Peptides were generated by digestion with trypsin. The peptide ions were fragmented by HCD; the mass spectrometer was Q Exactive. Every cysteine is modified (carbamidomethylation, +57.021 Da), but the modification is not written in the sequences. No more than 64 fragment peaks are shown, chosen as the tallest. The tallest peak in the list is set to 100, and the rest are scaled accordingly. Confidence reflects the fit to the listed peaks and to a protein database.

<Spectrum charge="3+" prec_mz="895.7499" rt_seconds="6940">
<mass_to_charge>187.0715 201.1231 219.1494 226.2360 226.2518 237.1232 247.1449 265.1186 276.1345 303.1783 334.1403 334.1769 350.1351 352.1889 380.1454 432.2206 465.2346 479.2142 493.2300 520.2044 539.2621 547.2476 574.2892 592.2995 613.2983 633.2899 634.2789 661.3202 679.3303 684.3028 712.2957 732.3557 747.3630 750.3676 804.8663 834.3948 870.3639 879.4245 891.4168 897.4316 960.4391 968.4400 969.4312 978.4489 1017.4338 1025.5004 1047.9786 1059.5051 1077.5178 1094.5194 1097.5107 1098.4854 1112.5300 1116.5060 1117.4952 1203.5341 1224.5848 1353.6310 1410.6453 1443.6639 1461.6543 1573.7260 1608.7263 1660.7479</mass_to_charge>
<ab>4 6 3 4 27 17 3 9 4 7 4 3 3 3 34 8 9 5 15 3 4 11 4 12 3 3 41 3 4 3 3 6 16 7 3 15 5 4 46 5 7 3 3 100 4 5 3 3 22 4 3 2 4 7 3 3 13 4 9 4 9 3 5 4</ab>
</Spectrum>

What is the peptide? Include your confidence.
TYDIVSAFQSYGEFVSGSISDEQR - near certain

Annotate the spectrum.
978.4489: y9 | 891.4168: y8 | 634.2789: y5 | 380.1454: b3 | 1077.5178: y10 | 237.1232: a2 | 747.3630: y6 | 834.3948: y7 | 493.2300: b4 | 1224.5848: y11 | 592.2995: b5 | 547.2476: y4 | 1410.6453: y13 | 265.1186: b2 | 465.2346: a4 | 1461.6543: b13 | 432.2206: y3 | 303.1783: y2 | 960.4391: y9-18 | 750.3676: b7 | 732.3557: b7-18 | 201.1231: internal-SI | 897.4316: b8 | 1025.5004: b9 | 1608.7263: b14 | 679.3303: b6 | 276.1345: internal-FQ | 1660.7479: y15 | 187.0715: internal-GE | 334.1403: internal-GEF | 879.4245: b8-18 | 1353.6310: y12 | 1112.5300: b10 | 574.2892: b5-18 | 539.2621: y10^2 | 1094.5194: b10-18 | 1573.7260: y14 | 219.1494: internal-FV-28 | 334.1769: internal-FVS | 1059.5051: y10-18 | 968.4400: y17^2 | 350.1351: internal-YGE | 661.3202: b6-18 | 247.1449: internal-FV

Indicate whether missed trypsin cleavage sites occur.
The peptide contains none.

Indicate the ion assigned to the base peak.
m/z 978.4489 is assigned as y9, that is, the last 9 residues (SGSISDEQR), charge 1+.